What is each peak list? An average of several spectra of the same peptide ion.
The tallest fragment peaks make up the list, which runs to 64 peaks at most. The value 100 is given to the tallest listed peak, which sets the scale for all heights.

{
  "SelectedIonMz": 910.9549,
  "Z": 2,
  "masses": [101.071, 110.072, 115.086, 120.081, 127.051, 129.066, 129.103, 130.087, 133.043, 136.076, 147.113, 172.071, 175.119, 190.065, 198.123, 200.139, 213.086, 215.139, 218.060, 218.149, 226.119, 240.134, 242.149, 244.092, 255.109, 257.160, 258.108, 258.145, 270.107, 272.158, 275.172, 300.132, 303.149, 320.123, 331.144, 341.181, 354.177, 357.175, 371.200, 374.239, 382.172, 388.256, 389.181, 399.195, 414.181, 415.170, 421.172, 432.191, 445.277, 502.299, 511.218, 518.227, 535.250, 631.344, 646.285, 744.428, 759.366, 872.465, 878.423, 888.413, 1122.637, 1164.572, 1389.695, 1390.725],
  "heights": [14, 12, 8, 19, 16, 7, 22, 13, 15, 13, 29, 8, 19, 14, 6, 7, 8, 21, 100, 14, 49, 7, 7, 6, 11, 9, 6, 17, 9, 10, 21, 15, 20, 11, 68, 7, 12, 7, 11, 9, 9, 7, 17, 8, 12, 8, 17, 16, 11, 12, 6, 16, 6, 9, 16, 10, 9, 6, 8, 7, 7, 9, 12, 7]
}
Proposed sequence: AGGNVEAFVTTDN(+0.98)VAVGAK
Est. probability: 0.90
Alternative assignments: none
Mods: deamidation on N13
Elemental formula: C78H125N21O29
Stretches of unproven order: A1-G2, G3-N4, E6-V14
Fragment annotation: a2 at 101.071; Imm-F at 120.081; b2 at 129.066; y1-H2O at 129.103; y1-NH3 at 130.087; y1 at 147.113; y2-H2O at 200.139; y2 at 218.149; y3-H2O at 257.160; y3-NH3 at 258.145; y3 at 275.172; b4 at 300.132; a5 at 371.200; y4 at 374.239; b5-NH3 at 382.172; b5 at 399.195; y5 at 445.277; b6-NH3 at 511.218

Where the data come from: This sample is of Escherichia coli origin. Peptide fragmentation: HCD.